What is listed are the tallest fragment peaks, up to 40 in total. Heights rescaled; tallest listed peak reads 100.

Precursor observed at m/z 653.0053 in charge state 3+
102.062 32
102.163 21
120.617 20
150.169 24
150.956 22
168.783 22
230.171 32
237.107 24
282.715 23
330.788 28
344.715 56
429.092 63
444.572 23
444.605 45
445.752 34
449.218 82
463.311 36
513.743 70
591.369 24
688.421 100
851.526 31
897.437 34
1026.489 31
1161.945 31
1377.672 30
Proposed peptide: (tmt)-HNETADEAATPQSK(tmt)
Reliability: strong
Other candidates: none in contention
Monoisotopic mass: 1955.9954 Da; Share of listed intensity explained: 50%; Backbone bonds with an ion: 5 of 13; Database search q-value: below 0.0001; Source protein: Nucleolar and coiled-body phosphoprotein 1 (Nolc1, P41777); Position in protein: 593-606; Residues the ladder does not order: H1-D6, A8-T10, S13-K14
Peak assignments: [(463.311, "y2"), (591.369, "y3"), (688.421, "y4"), (344.715, "y4^2"), (897.437, "b6"), (449.218, "b6^2"), (1026.489, "b7"), (513.743, "b7^2"), (230.171, "whole tag")]

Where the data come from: The sample was obtained from Rattus norvegicus. Conditions of this sample: strain: INS-1E; material: cell lysate; medium: Krebs-Ringer bicarbonate HEPES buffer; multiplexed conditions: high glucose 16.7 mM and low glucose 2.5 mM at 5, 30 and 60 min. The digest was prepared with trypsin. The experiment used LTQ Orbitrap Elite as its mass spectrometer.